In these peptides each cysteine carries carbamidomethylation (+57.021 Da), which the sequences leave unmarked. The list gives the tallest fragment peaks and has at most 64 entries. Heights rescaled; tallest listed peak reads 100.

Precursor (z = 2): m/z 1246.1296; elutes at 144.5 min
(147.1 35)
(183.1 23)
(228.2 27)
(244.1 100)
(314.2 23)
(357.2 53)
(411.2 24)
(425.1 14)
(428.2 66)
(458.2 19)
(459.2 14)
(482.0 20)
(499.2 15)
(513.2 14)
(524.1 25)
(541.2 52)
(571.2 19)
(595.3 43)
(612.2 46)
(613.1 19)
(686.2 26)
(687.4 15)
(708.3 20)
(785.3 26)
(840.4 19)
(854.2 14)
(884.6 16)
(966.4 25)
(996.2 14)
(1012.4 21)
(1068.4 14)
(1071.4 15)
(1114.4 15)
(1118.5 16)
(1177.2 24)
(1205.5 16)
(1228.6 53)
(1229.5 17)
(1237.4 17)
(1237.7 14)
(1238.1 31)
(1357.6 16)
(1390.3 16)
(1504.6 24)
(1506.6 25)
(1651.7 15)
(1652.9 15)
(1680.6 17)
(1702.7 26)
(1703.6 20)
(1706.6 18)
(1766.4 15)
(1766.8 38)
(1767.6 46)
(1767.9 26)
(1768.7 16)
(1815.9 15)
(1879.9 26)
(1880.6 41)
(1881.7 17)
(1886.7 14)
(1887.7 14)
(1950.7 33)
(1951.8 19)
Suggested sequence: NLEALALDM[+15.9949]M[+15.9949]ESEQVVDLTLPK 90%
Intensity explained: 62%
Protein: X-ray repair cross-complementing protein 6 (Xrcc6, P23475)
Residues whose order the peaks leave open: N1-L2, E3-A4, S12-E13
Peaks accounted for:
- y1, 147.1
- y2, 244.1
- y3, 357.2
- y4, 458.2
- y5, 571.2
- y6, 686.2
- y7, 785.3
- y8, 884.6
- y9, 1012.4
- y11, 1228.6
- y12, 1357.6
- y13, 1504.6
- y14, 1651.7
- y15, 1766.8
- y16, 1879.9
- b2, 228.2
- b4, 428.2
- b5, 541.2
- b6, 612.2
- b8, 840.4
- b15, 1706.6
- b4-17, 411.2
- b5-17, 524.1
- b6-17, 595.3
- b7-17, 708.3
- a5, 513.2
- precursor-17^2, 1238.1
- b6+i, 613.1
- y6+i, 687.4
- y11+i, 1229.5
- y14+i, 1652.9
- y15+i, 1767.6

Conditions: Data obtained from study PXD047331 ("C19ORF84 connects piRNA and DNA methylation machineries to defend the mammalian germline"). The sample under study is from Mus musculus. Cleavage enzyme: trypsin. Measured on Orbitrap Fusion Lumos (HCD). Fragment tolerance: 0.5 m/z.